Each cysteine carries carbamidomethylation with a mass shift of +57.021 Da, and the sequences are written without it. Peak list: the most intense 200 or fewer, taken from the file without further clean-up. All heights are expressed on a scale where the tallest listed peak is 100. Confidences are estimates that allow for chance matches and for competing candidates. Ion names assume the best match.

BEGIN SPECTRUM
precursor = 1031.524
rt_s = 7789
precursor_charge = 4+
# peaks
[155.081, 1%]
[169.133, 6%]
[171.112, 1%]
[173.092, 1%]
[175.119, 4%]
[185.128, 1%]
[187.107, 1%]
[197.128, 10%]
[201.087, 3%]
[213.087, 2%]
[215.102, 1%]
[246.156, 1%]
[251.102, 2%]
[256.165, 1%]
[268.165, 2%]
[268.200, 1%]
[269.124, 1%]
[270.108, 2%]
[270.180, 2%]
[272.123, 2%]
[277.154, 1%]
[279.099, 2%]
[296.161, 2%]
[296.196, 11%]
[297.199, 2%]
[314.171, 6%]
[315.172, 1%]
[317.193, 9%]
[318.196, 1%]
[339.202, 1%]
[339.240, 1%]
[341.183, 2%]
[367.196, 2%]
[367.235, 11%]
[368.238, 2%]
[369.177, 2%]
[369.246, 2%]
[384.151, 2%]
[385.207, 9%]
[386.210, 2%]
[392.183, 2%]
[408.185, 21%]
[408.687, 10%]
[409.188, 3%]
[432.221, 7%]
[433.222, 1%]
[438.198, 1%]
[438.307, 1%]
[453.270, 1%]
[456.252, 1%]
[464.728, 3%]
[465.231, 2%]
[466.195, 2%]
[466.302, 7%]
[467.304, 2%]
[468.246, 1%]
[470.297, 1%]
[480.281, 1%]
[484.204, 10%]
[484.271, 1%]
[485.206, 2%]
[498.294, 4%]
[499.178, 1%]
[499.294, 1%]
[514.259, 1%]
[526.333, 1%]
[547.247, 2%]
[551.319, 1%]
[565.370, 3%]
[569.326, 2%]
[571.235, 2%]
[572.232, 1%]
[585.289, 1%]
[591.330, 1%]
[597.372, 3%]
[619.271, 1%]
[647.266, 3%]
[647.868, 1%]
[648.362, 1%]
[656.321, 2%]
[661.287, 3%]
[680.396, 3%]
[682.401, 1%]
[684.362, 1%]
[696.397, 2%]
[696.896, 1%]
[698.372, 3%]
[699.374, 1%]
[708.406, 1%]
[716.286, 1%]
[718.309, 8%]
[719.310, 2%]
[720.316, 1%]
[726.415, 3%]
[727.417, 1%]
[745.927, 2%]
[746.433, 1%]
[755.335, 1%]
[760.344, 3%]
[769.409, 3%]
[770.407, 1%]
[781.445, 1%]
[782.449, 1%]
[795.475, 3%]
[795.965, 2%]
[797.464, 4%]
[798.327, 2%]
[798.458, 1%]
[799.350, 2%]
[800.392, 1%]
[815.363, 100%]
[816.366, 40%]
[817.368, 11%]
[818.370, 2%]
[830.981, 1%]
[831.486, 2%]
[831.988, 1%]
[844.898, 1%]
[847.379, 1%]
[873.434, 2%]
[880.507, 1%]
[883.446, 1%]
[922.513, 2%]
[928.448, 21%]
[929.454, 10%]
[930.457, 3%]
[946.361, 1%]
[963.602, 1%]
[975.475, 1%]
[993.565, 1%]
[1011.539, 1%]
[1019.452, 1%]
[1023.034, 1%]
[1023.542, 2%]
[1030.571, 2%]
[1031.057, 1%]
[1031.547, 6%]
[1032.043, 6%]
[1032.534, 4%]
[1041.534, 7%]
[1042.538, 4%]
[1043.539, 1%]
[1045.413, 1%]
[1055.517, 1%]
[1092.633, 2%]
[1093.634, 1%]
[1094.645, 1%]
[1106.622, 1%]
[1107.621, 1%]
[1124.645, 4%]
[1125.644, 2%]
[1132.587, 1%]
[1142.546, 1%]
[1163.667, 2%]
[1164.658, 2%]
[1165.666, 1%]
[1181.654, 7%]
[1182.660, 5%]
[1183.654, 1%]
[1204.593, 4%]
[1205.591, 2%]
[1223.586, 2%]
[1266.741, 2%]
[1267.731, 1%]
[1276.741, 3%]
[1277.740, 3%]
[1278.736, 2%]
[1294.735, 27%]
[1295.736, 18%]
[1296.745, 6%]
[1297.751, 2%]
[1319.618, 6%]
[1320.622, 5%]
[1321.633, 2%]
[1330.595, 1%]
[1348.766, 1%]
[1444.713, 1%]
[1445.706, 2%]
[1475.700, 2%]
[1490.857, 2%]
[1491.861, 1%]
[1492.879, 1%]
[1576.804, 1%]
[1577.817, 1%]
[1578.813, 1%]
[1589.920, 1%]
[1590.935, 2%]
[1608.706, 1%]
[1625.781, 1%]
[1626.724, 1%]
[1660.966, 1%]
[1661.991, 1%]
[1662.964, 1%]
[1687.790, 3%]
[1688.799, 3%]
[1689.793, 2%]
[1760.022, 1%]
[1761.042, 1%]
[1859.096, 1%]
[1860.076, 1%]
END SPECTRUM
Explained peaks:
815.363 → y_8
816.366 → y_8 M+1
1294.735 → b_13
928.448 → y_9
408.185 → y_8++
1295.736 → b_13 M+1
296.196 → PVV internal
367.235 → GIPV internal
817.368 → y_8 M+2
197.128 → PV internal
929.454 → y_9 M+1
484.204 → PDGVD internal
408.687 → y_8++ M+1
385.207 → b_4
317.193 → y_3
718.309 → y_7
1041.534 → y_10
1181.654 → b_12
466.302 → PVVAV internal
432.221 → y_4
1296.745 → b_13 M+2
1319.618 → y_12
169.133 → PV-CO internal
314.171 → b_3
1182.660 → b_12 M+1
1320.622 → y_12 M+1
1042.538 → y_10 M+1
175.119 → y_1
498.294 → b_5
1204.593 → y_11
1124.645 → b_11
201.087 → b_2
1688.799 → y_16 M+1
698.372 → b_7
1687.790 → y_16
1276.741 → b_13-H2O
464.728 → y_9++
409.188 → y_8++ M+2
1277.740 → b_13-H2O M+1
795.475 → b_16++
769.409 → b_8
930.457 → y_9 M+2
647.266 → PDGVDY internal
565.370 → PVVAVV internal
661.287 → y_6
369.177 → PDGV internal
798.327 → y_8-NH3
296.161 → b_3-H2O
270.108 → PDG internal
1490.857 → b_15
368.238 → GIPV internal M+1
1125.644 → b_11 M+1
719.310 → y_7 M+1
485.206 → PDGVD internal M+1
569.326 → b_6
386.210 → b_4 M+1
831.486 → b_17++ M+1
1205.591 → y_11 M+1
367.196 → b_4-H2O
297.199 → PVV internal M+1
213.087 → PD internal
745.927 → b_15++
279.099 → DY internal
392.183 → DYI internal
270.180 → VVA internal
467.304 → PVVAV internal M+1
1321.633 → y_12 M+2
547.247 → y_5
251.102 → DY-CO internal
465.231 → y_9++ M+1
1297.751 → b_13 M+3
1278.736 → b_13-H2O M+2
268.165 → GIP internal
696.397 → b_14++
1475.700 → y_14
272.123 → AEA internal
1590.935 → b_16 M+1
818.370 → y_8 M+3
1266.741 → a_13
1689.793 → y_16 M+2
384.151 → PGND internal
171.112 → LG internal
185.128 → AL internal
1043.539 → y_10 M+2
470.297 → a_5
155.081 → PG internal
1760.022 → b_18
830.981 → b_17++
591.330 → b_12++
746.433 → b_15++ M+1
277.154 → YI internal
1183.654 → b_12 M+2
1589.920 → b_16
699.374 → b_7 M+1
1011.539 → b_10
256.165 → ALA internal
770.407 → b_8 M+1
647.868 → b_13++
883.446 → b_9
1107.621 → b_11-H2O M+1
1106.622 → b_11-H2O
433.222 → y_4 M+1
318.196 → y_3 M+1
480.281 → b_5-H2O
1491.861 → b_15 M+1
1660.966 → b_17
551.319 → b_6-H2O
880.507 → b_18++
269.124 → PGN internal
1859.096 → b_19
696.896 → b_14++ M+1
720.316 → y_7 M+2
499.178 → PGNDD internal
315.172 → b_3 M+1
173.092 → a_2
499.294 → b_5 M+1
831.988 → b_17++ M+2
187.107 → VD-CO internal
215.102 → VD internal
246.156 → y_2
Possible peptides:
  EALAIAEANKLGIPVVAVVDTNCSPDGVDYIIPGNDDAAR - 0.99
PTMs: only the fixed ones
Chemical formula: C178H288N48O62S
Theoretical neutral mass: 4122.0579 Da
Matched intensity: 82%
Bond coverage: 32 of 39
From protein: Small ribosomal subunit protein uS2 (rpsB, Q5LRZ4)
Organism: Ruegeria pomeroyi

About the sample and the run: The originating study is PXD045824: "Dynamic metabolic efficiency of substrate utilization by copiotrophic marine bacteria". The study's record names Alteromonas macleodii and Ruegeria pomeroyi DSS-3. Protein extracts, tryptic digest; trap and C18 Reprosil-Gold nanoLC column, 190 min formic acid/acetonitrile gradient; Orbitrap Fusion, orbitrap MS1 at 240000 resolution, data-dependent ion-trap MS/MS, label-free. Sample conditions: strain: DSS-3; material: cells; medium: glucose + acetate. Digest: trypsin. Acquisition instrument: Orbitrap Fusion.